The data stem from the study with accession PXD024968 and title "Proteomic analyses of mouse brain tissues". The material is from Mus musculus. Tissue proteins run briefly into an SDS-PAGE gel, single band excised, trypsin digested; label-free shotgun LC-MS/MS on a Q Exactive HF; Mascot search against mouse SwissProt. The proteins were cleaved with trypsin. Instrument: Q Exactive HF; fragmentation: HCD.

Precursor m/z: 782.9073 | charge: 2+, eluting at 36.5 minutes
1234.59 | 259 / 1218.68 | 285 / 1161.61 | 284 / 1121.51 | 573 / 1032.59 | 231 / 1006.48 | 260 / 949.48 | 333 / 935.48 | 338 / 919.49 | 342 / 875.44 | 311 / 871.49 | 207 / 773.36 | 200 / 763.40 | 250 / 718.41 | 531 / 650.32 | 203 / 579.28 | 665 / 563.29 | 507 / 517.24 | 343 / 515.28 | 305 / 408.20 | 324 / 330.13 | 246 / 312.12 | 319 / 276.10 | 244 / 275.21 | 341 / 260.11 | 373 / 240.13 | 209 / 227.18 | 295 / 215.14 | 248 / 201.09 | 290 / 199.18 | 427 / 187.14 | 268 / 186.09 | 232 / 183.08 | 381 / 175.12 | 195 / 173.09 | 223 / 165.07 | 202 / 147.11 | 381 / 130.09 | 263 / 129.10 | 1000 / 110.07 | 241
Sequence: MQKEITALAPSTM[Oxidation]K
Estimated confidence: 85%
Alternatives: M[Oxidation]QKEITALAPSTMK (confidence 10%)
Modifications: oxidation on M13
Molecular formula: C66H117N17O22S2
Mass error: -0.0 ppm
Matched intensity: 33%
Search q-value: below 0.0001
Measured neutral mass: 1563.800 Da
Residues whose order the peaks leave open: M1-Q2, K3-E4, T6-A7, P10-M13
Peak annotations, taking the likeliest candidate:
y1 147.11
y5 579.28
y6 650.32
y7 763.40
y9 935.48
b2 260.11
b4 517.24
y1-H2O 129.10
y1-NH3 130.09
y5-CH4SO 515.28
y9-CH4SO 871.49